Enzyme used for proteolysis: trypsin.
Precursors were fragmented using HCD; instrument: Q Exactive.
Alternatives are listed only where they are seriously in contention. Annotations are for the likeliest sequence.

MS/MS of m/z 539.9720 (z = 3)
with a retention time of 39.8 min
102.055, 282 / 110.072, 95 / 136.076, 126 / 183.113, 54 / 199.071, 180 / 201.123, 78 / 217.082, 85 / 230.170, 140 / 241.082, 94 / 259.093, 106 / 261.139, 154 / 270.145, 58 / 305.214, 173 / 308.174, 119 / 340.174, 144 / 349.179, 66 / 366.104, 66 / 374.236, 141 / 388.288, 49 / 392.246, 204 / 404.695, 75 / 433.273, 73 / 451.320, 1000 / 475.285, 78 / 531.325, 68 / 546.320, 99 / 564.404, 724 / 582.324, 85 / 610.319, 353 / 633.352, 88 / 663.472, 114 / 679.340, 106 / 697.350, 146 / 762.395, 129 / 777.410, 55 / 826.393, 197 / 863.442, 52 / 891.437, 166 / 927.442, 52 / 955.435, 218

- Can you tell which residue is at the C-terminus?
  Lysine (K)

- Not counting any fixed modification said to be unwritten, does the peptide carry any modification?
  Yes. Modification list: a TMTpro tag on the N-terminus, oxidation on M2 and a TMTpro tag on K9.

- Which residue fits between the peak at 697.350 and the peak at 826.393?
  It works out to 129.043, which fits glutamate (E) (residue mass 129.043).

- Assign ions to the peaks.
  451.320 is y1+ +K(+304.21) | 564.404 is y2+ +L | 663.472 is y3+ +V | 392.246 is b1+ +(+304.21)-S | 610.319 is b3+ +M(+15.99)A | 697.350 is b4+ +S | 826.393 is b5+ +E | 955.435 is b6+ +E | 475.285 is b2-CH4SO+ | 546.320 is b3-CH4SO+ | 633.352 is b4-CH4SO+ | 679.340 is b4-H2O+ | 762.395 is b5-CH4SO+ | 891.437 is b6-CH4SO+ | 582.324 is a3+ | 927.442 is a6+ | 199.071 is internal SE-H2O | 217.082 is internal SE | 241.082 is internal EE-H2O | 259.093 is internal EE | 102.055 is imm. E | 305.214 is tag ion

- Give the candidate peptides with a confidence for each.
  (+304.21)-SM(+15.99)ASEEVLK(+304.21)
Confidence: 0.99

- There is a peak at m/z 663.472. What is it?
  It is y3+ at m/z 663.472: the last 3 residues (VLK), charge 1+.

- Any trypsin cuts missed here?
  None were missed.

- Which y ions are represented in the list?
  y1, y2 and y3.

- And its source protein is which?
  Nuclear pore complex protein Nup50 (NUP50, Q9UKX7), residues 28 to 36.